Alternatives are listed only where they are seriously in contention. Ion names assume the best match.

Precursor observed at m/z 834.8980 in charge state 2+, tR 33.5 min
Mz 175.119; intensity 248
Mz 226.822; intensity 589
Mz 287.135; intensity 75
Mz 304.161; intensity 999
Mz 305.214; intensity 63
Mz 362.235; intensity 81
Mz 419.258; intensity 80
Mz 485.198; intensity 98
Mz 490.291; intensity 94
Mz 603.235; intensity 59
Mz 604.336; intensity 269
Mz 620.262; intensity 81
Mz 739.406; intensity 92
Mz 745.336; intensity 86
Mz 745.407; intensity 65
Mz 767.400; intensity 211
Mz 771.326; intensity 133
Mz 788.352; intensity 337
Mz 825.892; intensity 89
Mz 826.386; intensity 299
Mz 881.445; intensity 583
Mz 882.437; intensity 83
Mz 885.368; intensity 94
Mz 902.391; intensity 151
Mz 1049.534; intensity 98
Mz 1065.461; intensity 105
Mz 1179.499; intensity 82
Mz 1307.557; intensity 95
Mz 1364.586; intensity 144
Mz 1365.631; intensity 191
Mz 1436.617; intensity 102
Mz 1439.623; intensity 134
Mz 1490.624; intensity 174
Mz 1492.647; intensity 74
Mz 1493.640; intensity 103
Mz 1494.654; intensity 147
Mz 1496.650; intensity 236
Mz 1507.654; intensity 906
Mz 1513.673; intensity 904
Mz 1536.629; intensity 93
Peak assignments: [(175.119, "y1"), (287.135, "y2-NH3"), (304.161, "y2"), (305.214, "whole tag"), (362.235, "b1"), (419.258, "b2"), (485.198, "internal-PASND"), (490.291, "b3"), (603.235, "y5-NH3"), (604.336, "b4"), (620.262, "y5"), (739.406, "a5"), (767.400, "b5"), (771.326, "y7-NH3"), (788.352, "y7"), (825.892, "prec-H2O^2"), (826.386, "prec-NH3^2"), (881.445, "b6"), (885.368, "y8-NH3"), (902.391, "y8"), (1049.534, "b8"), (1065.461, "y9"), (1179.499, "y10"), (1307.557, "y12"), (1365.631, "b11")]
Sequences that fit:
#1 (tmtpro)-GGANYNPASNDER (very strong)
Chemical formula: C62[13C]7H106N20[15N]2O26; Calculated monoisotopic mass: 1667.7824 Da; Intensity explained: 55%; Protein: Cell wall surface anchor family protein (Bd2740, Q6MJN2); Measured neutral mass: 1667.781 Da

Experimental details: The biological source of the sample is Bdellovibrio bacteriovorus HD100. Experimental condition: strain: HD100 and K-12 MG1655; material: cell pellet; genotype: wild type; medium: Ca/HEPES buffer. Peptides were generated by digestion with trypsin. Source instrument: Orbitrap Fusion Lumos.